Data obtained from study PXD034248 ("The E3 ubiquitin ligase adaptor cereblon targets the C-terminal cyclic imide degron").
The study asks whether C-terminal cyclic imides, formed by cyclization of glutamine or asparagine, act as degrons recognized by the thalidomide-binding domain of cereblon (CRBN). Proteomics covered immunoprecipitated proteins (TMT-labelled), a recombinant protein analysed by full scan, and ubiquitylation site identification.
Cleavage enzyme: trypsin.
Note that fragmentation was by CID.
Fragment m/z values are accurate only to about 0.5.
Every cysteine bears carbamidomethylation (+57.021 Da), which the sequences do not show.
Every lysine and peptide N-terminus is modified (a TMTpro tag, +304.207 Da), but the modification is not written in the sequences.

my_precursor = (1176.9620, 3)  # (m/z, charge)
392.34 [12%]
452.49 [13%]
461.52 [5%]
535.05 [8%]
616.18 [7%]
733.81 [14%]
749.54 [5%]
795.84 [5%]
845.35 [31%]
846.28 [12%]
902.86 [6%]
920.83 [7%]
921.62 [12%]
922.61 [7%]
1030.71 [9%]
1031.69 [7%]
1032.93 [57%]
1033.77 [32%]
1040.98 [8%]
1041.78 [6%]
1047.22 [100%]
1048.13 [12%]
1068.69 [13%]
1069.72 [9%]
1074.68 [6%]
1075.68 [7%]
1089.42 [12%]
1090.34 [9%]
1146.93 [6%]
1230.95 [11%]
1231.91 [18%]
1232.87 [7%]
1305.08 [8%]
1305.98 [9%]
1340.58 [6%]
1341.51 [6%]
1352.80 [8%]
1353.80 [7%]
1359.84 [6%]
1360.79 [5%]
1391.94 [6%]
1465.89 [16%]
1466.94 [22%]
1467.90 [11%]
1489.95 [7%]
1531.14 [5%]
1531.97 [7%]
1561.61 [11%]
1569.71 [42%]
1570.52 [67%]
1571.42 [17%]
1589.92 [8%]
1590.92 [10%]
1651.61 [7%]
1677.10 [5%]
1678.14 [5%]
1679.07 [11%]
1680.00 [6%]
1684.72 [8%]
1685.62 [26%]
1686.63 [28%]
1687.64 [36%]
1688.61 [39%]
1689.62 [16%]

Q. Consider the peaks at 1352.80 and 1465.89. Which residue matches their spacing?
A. The gap amounts to 113.09; the matching residue is leucine or isoleucine (L/I) at residue mass 113.08.

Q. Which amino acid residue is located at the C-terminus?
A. The residue is arginine (R).

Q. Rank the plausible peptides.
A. SPPYTAFLGNLPYDVTEESIKEFFR 99%

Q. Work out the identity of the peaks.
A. 1032.93 y14^2; 1569.71 y24^2; 845.35 y11^2; 1465.89 b11; 1068.69 b7; 921.62 b6; 1089.42 y15^2; 392.34 b1; 1230.95 y7; 1590.92 y10 iso1; 1030.71 y5; 1069.72 b7 iso1; 1589.92 y10; 1352.80 b10; 1353.80 b10 iso1; 1031.69 y5 iso1; 922.61 b6 iso1; 616.18 y7^2; 1340.58 y20^2; 1359.84 y8; 902.86 y12^2; 749.54 b4; 1360.79 y8 iso1; 1531.14 b22^2

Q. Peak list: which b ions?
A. b1, b4, b6, b7, b10, b11 and b22.

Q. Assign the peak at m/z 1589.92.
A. For m/z 1589.92, the assignment is y10: the last 10 residues (TEESIKEFFR), charge 1+.

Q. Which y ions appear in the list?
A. y5, y7, y8, y10, y11, y12, y14, y15, y20 and y24.